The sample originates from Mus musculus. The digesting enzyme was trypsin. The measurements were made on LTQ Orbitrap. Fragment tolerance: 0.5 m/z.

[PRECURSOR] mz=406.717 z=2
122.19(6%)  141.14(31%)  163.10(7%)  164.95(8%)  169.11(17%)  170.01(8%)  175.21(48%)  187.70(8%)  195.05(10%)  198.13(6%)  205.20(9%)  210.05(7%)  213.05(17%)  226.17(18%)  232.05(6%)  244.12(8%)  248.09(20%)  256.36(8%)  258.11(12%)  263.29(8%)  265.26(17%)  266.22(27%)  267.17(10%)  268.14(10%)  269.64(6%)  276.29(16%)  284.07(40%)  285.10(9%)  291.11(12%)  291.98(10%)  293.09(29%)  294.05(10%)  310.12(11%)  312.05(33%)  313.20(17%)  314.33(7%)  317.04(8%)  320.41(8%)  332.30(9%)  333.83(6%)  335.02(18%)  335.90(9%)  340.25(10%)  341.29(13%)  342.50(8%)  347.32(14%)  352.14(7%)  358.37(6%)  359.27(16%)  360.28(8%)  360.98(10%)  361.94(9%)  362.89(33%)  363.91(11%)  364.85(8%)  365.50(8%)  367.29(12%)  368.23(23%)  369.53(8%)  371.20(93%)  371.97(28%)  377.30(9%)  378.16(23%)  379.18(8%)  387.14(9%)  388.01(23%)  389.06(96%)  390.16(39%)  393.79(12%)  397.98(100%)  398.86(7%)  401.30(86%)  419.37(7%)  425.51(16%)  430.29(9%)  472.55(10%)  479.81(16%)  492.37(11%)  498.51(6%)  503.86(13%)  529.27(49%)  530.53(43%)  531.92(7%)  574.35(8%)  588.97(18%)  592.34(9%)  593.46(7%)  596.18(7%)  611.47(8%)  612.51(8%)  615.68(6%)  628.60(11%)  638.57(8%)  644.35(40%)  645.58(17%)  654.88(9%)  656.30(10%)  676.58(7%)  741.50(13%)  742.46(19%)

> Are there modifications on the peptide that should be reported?
Negative.

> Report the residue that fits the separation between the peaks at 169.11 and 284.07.
The observed gap, 114.96, agrees with the residue mass of aspartate (D), 115.03.

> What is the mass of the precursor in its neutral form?
Neutral mass = 2 × (m/z − 1.00728) = 811.419 Da.

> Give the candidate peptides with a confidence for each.
APDKPER
Match probability: 90%

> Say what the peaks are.
precursor-H2O++ (397.98); y6++ (371.20); y3+ (401.30); y4+ (529.27); y1+ (175.21); b3+ (284.07); y5+ (644.35); a2+ (141.14); b2+ (169.11); y6+ (741.50)